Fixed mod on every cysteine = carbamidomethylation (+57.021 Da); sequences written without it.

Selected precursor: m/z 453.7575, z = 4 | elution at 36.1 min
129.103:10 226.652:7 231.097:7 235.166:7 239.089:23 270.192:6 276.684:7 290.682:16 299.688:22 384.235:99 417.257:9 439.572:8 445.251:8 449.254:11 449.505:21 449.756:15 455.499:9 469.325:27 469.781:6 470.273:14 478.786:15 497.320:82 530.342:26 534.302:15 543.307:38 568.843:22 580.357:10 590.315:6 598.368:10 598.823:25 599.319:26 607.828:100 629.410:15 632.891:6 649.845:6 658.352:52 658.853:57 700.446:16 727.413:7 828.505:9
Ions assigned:
129.103	y1-H2O
231.097	int. TE
270.192	b2
290.682	b5-H2O 2+
299.688	b5 2+
384.235	b3
417.257	y3
449.254	precursor-H2O 4+
449.505	precursor-NH3 4+
449.756	precursor-NH3 4+ isotope
469.325	a4
470.273	y8-NH3 2+
478.786	y8 2+
497.320	b4
530.342	y4
534.302	y9-H2O 2+
543.307	y9 2+
580.357	b5-H2O
598.368	b5
598.823	y10-H2O 2+
599.319	y10-NH3 2+
607.828	y10 2+
629.410	y5
649.845	y11-NH3 2+
658.352	y11 2+
658.853	y11 2+ isotope
700.446	y6
727.413	b6
828.505	y7
Match: RLNITEEQQAVLNRK (confidence 99%)
Elemental formula: C76H134N26O25 | Theoretical neutral mass: 1811.0013 Da | Matched intensity: 88% | Organism: Homo sapiens

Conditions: The sample originates from Homo sapiens. The sample was digested using trypsin. Fragmentation mode: HCD.